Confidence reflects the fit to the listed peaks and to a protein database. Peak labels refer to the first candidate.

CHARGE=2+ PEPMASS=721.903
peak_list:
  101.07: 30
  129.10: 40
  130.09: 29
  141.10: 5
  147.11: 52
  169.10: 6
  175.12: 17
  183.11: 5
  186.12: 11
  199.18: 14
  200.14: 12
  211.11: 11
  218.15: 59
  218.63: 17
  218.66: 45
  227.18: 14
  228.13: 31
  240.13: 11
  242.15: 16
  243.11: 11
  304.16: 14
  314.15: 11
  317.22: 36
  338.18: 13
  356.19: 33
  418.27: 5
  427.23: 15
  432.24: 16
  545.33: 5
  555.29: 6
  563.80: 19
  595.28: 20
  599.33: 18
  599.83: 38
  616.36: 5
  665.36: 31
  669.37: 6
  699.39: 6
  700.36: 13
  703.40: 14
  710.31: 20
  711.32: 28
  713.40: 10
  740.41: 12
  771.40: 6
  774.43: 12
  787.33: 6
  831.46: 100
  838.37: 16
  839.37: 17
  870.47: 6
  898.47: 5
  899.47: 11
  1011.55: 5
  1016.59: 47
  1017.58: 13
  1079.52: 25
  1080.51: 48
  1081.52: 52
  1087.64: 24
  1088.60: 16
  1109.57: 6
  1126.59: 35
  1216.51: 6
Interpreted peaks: y1 147.11 | y2 218.15 | y3 317.22 | y4 432.24 | y5 545.33 | y6 616.36 | y7 703.40 | y8 774.43 | y9 831.46 | y10 1016.59 | y13(2+) 665.36 | b2 228.13 | b3 356.19 | b4 427.23 | b6 669.37 | b7 740.41 | b9 898.47 | b10 1011.55 | b11 1126.59 | b11(2+) 563.80 | y1-H2O 129.10 | y1-NH3 130.09 | y6-NH3 599.33 | y12-NH3(2+) 599.83 | b2-NH3 211.11 | b3-H2O 338.18 | b11-NH3 1109.57 | b11-NH3(2+) 555.29 | a2 200.14 | prec-NH3(2+) 713.40 | int(NQ) 243.11 | int(NQA) 314.15 | imm(Q) 101.07
Leading candidate: LNQAK(cam)GASALDVAK [good, 90%]
Modified residues: carbamidomethylation on K5; Molecular formula: C61H107N19O21; Calculated mass: 1441.7889 Da; Share of listed intensity explained: 60%; Bonds covered: 13 of 13; Organism: Drosophila melanogaster; Precursor neutral mass: 1441.791 Da; Residues the ladder does not order: none

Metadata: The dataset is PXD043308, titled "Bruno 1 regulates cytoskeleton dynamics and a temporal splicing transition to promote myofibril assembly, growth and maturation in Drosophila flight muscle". The sample originates from Drosophila melanogaster. The proteins had been digested by trypsin. For these measurements the instrument was Q Exactive HF and fragmentation was done by HCD.